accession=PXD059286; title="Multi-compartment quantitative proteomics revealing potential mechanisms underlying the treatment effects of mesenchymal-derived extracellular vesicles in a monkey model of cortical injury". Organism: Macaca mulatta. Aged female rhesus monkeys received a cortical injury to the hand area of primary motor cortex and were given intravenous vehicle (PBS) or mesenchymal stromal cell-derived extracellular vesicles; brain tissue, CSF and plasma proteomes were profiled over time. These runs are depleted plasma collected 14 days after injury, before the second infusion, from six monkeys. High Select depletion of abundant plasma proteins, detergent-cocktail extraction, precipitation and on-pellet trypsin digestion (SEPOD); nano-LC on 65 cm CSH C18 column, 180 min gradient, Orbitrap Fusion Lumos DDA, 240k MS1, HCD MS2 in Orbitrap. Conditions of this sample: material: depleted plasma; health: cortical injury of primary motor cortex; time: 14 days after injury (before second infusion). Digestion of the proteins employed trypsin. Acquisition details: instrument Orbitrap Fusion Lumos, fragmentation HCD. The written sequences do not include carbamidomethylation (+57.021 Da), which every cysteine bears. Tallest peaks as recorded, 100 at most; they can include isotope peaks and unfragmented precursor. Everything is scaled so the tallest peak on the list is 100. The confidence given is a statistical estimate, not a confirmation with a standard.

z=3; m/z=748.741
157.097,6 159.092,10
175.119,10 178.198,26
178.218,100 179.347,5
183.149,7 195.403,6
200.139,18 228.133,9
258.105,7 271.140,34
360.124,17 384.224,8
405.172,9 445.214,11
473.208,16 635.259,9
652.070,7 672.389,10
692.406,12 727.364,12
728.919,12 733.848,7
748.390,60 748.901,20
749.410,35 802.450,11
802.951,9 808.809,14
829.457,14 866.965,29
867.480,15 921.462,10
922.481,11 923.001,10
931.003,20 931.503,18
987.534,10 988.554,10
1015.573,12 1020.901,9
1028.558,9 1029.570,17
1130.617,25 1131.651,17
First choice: GVNLQEFLNVTSIHLFKER
Confidence in the match: near certain
Mods: none | Molecular formula: C102H162N28O29 | Cleavages seen: 11 of 18 | Stretches of unproven order: G1-V2, L8-V10, S12-I13, L15-E18
Fragment ions: 157.097 is b2, 175.119 is y1, 271.140 is b3, 384.224 is b4, 692.406 is y5, 728.919 is y12²⁺, 802.450 is y13²⁺, 802.951 is y13²⁺+i, 829.457 is y6, 866.965 is y14²⁺, 922.481 is y15-NH3²⁺, 931.003 is y15²⁺, 931.503 is y15²⁺+i, 987.534 is y16²⁺, 1029.570 is y8, 1130.617 is y9